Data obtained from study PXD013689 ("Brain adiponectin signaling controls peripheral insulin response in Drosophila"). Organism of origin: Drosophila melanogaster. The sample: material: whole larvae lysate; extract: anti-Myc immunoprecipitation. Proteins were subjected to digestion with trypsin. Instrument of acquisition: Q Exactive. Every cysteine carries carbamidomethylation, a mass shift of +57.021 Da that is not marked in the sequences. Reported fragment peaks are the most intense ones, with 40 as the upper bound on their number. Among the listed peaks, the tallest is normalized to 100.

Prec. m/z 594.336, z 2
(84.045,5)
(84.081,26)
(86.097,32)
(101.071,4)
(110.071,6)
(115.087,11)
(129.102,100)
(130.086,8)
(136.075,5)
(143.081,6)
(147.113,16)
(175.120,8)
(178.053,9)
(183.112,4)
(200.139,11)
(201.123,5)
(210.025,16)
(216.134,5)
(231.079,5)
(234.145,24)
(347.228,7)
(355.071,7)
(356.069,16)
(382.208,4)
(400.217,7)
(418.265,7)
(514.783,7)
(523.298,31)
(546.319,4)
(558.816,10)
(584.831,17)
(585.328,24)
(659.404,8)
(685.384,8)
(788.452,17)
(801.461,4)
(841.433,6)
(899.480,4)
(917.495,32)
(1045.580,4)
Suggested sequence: AAKEELQALSK
Estimated confidence: 0.99
Calculated mass: 1186.6558 Da
Matched intensity: 81%
Bonds covered: 10 of 10
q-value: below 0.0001
Measured neutral mass: 1186.657 Da
Order taken from the database: none
Assigned peaks:
| m/z | ion |
|---|---|
| 84.045 | imm(E-18) |
| 84.081 | imm(K-17) |
| 86.097 | imm(L/I) |
| 101.071 | imm(Q) |
| 115.087 | a2 |
| 129.102 | y1-18 |
| 130.086 | y1-17 |
| 143.081 | b2 |
| 147.113 | y1 |
| 183.112 | internal LS-18 |
| 200.139 | internal AK |
| 201.123 | internal LS |
| 216.134 | y2-18 |
| 234.145 | y2 |
| 347.228 | y3 |
| 382.208 | b4-18 |
| 400.217 | b4 |
| 418.265 | y4 |
| 514.783 | y9-17^2 |
| 523.298 | y9^2 |
| 546.319 | y5 |
| 558.816 | y10^2 |
| 585.328 | precursor-18^2 |
| 659.404 | y6 |
| 788.452 | y7 |
| 841.433 | b8 |
| 899.480 | y8-18 |
| 917.495 | y8 |
| 1045.580 | y9 |